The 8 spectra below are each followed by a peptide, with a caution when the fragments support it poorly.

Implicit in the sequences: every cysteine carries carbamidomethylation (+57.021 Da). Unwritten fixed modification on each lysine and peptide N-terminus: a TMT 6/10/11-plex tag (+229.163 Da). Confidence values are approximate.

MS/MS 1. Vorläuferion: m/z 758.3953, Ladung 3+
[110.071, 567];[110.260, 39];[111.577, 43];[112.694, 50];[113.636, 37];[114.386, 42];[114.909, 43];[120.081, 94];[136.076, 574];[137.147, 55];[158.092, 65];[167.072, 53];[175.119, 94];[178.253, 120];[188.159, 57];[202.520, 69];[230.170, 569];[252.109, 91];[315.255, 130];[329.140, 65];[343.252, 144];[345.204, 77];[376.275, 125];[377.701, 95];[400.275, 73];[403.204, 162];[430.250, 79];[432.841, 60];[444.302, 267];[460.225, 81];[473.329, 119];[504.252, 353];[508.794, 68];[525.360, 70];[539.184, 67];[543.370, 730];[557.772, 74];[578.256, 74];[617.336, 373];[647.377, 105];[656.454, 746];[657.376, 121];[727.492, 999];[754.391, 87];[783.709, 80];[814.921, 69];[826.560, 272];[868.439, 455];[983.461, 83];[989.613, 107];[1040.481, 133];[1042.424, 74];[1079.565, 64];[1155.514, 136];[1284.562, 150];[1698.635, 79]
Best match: ITVIAVYEDGDGGHLTGNGR - very strong, 99%
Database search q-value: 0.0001
What each peak is: 110.071 (imm(H)); 136.076 (imm(Y)); 158.092 (y1-NH3); 175.119 (y1); 230.170 (whole tag); 252.109 (GGH internal); 315.255 (a1); 343.252 (b1); 377.701 (y7++); 403.204 (y4); 444.302 (b2); 504.252 (y5); 525.360 (b3-H2O); 543.370 (b3); 578.256 (y12++); 617.336 (y6); 656.454 (b4); 727.492 (b5); 754.391 (y7); 826.560 (b6); 868.439 (y9); 983.461 (y10); 989.613 (b7); 1040.481 (y11); 1155.514 (y12); 1284.562 (y13)

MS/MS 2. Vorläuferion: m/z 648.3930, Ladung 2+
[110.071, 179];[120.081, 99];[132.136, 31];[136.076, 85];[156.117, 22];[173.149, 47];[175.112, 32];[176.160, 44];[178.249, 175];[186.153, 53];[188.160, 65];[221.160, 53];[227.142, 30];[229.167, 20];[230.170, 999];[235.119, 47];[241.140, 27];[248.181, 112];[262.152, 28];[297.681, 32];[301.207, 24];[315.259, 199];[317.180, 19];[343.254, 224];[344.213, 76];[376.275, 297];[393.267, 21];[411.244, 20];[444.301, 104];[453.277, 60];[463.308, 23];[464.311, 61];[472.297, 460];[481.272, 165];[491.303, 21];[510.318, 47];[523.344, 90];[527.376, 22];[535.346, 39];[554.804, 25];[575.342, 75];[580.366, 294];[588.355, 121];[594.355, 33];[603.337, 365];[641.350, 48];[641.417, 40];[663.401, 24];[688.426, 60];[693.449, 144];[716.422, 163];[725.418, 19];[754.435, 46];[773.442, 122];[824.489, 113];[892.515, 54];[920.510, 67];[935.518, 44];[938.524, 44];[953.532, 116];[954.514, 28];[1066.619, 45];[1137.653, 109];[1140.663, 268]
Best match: LEMIGFK - very strong, 99%
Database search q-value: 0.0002
What each peak is: 120.081 (imm(F)); 230.170 (whole tag); 315.259 (a1); 343.254 (b1); 376.275 (y1); 444.301 (a2); 472.297 (b2); 523.344 (y2); 575.342 (a3); 580.366 (y3); 603.337 (b3); 688.426 (a4); 693.449 (y4); 716.422 (b4); 773.442 (b5); 824.489 (y5); 892.515 (a6); 920.510 (b6); 935.518 (y6-H2O); 953.532 (y6)

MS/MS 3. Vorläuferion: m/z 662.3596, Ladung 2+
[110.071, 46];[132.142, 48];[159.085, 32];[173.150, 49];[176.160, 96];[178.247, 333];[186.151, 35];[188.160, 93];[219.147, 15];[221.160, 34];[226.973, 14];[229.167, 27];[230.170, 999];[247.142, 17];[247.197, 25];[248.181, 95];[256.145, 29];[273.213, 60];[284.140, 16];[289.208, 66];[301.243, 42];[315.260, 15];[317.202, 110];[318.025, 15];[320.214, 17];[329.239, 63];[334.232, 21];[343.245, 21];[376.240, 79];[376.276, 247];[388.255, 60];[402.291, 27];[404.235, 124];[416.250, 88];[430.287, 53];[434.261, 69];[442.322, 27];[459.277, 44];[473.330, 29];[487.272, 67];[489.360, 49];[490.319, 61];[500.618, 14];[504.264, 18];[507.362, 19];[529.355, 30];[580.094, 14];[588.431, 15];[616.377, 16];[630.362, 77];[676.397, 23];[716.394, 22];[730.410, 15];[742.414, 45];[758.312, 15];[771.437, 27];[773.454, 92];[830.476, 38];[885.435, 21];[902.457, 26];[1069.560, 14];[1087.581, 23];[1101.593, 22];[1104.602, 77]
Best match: SSM[Oxidation]PWNK - very strong, 99%
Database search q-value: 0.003
What each peak is: 230.170 (whole tag); 289.208 (a1); 317.202 (b1); 376.240 (a2); 376.276 (y1); 404.235 (b2); 487.272 (b3-CH4SO); 490.319 (y2); 504.264 (y6++); 630.362 (precursor-CH4SO++); 676.397 (y3); 773.454 (y4)

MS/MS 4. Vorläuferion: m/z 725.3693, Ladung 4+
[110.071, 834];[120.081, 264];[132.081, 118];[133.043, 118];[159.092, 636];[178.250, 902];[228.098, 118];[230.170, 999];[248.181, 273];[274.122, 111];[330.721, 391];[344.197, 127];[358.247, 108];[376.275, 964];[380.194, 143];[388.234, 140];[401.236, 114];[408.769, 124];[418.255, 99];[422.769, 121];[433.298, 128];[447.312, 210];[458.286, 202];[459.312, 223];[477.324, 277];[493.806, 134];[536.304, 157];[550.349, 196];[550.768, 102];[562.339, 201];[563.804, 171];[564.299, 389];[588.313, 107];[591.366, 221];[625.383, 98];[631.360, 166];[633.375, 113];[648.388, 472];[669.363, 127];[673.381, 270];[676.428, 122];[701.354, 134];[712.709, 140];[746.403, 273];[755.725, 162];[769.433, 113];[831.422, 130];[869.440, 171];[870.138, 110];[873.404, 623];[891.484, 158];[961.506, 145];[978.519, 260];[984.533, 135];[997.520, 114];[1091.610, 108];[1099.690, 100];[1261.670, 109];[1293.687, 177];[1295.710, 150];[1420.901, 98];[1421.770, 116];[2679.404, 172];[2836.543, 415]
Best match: NGYHGDLNETFFVGEVDDGARK - strong, 90%
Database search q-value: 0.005
What each peak is: 110.071 (imm(H)); 120.081 (imm(F)); 230.170 (whole tag); 330.721 (y4++); 376.275 (y1); 388.234 (y5++); 401.236 (b2); 536.304 (a3); 550.768 (b8++); 564.299 (b3); 588.313 (y9++); 701.354 (b4); 873.404 (b6); 1421.770 (y11)

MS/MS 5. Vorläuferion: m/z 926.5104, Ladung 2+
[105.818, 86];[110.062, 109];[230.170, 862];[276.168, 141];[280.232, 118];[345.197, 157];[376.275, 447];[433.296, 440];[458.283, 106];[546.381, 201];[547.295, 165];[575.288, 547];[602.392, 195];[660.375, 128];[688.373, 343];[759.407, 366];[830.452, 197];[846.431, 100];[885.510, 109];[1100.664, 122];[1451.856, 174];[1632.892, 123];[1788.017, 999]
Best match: DTELAATM[Oxidation]VELGK - very strong, 99%
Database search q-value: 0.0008
What each peak is: 230.170 (whole tag); 345.197 (b1); 376.275 (y1); 433.296 (y2); 546.381 (y3); 547.295 (a3); 575.288 (b3); 660.375 (a4); 688.373 (b4); 759.407 (b5); 830.452 (b6)

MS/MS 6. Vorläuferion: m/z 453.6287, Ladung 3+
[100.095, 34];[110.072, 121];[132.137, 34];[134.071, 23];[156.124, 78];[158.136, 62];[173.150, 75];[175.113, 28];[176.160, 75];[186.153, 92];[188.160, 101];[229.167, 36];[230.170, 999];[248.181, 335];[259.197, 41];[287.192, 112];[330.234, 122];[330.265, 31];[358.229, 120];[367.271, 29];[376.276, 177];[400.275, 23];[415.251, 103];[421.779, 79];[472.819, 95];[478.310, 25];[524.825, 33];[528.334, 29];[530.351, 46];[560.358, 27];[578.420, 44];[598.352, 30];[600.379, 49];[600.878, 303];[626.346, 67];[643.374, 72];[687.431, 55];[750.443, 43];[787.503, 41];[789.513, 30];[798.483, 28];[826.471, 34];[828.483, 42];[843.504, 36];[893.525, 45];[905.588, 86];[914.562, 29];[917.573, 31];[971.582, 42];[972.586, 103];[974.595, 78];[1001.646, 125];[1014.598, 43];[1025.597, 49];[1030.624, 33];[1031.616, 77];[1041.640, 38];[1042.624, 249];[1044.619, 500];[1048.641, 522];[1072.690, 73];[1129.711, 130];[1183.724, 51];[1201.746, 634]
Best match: GAGPNKK - strong, 95%
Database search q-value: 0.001
What each peak is: 230.170 (whole tag); 259.197 (a1); 287.192 (b1); 330.234 (a2); 358.229 (b2); 367.271 (y2++); 376.276 (y1); 415.251 (b3); 472.819 (y4++); 528.334 (y6-NH3++); 598.352 (a5); 626.346 (b5); 1001.646 (y5); 1072.690 (y6)

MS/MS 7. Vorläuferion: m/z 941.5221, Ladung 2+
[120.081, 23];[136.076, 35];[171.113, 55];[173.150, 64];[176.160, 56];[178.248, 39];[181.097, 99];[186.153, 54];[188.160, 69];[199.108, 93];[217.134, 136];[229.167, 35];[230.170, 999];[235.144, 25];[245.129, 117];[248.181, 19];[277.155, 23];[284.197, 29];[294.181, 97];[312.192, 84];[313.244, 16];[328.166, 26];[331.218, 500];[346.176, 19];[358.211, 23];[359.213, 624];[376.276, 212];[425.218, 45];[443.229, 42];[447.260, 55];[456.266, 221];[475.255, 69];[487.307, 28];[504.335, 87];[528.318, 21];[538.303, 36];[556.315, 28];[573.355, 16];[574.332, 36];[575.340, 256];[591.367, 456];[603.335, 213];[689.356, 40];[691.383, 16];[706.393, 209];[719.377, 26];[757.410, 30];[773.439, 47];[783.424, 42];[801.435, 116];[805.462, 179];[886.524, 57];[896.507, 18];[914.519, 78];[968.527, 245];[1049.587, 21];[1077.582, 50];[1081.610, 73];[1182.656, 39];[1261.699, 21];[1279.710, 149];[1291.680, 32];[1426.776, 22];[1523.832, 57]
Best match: EPFPTIYVDSQK - very strong, 99%
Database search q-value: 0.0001
What each peak is: 120.081 (imm(F)); 136.076 (imm(Y)); 171.113 (PT-CO internal); 181.097 (PT-H2O internal); 199.108 (PT internal); 217.134 (PF-CO internal); 230.170 (whole tag); 245.129 (PF internal); 277.155 (IY internal); 294.181 (PTI-H2O internal); 312.192 (PTI internal); 328.166 (FPT-H2O internal); 331.218 (a1); 346.176 (FPT internal); 359.213 (b1); 376.276 (y1); 443.229 (PFPT internal); 456.266 (b2); 475.255 (PTIY internal); 487.307 (y2-NH3); 504.335 (y2); 556.315 (PFPTI internal); 573.355 (y3-H2O); 575.340 (a3); 591.367 (y3); 603.335 (b3); 706.393 (y4); 719.377 (PFPTIY internal); 773.439 (a5); 783.424 (b5-H2O); 801.435 (b5); 805.462 (y5); 886.524 (a6); 896.507 (b6-H2O); 914.519 (b6); 968.527 (y6); 1049.587 (a7); 1077.582 (b7); 1081.610 (y7); 1182.656 (y8); 1261.699 (y9-H2O); 1279.710 (y9); 1291.680 (b9); 1426.776 (y10); 1523.832 (y11)

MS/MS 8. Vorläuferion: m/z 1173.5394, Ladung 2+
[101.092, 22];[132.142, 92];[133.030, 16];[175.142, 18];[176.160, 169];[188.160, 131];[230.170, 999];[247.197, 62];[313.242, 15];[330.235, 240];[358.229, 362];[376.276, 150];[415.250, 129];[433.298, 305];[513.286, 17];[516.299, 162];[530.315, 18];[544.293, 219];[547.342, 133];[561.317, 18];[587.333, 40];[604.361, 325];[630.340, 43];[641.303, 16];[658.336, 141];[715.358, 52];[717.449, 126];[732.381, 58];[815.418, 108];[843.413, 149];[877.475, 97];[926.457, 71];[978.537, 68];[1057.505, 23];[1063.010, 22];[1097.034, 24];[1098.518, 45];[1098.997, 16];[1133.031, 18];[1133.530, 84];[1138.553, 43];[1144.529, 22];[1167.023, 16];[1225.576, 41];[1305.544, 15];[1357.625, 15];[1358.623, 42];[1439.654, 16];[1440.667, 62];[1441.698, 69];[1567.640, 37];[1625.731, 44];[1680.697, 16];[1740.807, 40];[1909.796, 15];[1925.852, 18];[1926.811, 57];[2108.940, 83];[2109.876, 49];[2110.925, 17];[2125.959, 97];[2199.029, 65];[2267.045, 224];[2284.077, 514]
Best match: QGENGQMM[Oxidation]SCTCLGNGK - weak, 55% or QGENGQM[Oxidation]MSCTCLGNGK - weak, 40%
What each peak is (first sequence): 230.170 (whole tag); 330.235 (a1); 358.229 (b1); 376.276 (y1); 415.250 (b2); 433.298 (y2); 516.299 (a3); 530.315 (y3-NH3); 544.293 (b3); 547.342 (y3); 587.333 (y4-NH3); 604.361 (y4); 630.340 (a4); 641.303 (b4-NH3); 658.336 (b4); 715.358 (b5); 717.449 (y5); 815.418 (a6); 843.413 (b6); 877.475 (y6); 1138.553 (y8); 1144.529 (b9-CH4SO); 1225.576 (y9)

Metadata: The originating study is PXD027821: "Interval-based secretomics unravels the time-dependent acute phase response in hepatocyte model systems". The sample was obtained from Homo sapiens. The study measures time-resolved protein secretion of the hepatocyte cell lines HepG2 and HepaRG after acute-phase stimulation with IL1b or IL6, using short serum-free collection windows over several days. It also tests ADAM and matrix metalloprotease inhibitors, such as TAPI-0, for their effect on cell surface shedding. Samples were multiplexed with TMT labels. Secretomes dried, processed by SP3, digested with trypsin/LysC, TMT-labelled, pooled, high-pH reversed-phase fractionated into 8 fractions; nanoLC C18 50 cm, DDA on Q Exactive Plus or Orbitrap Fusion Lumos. Protein digestion was performed with trypsin.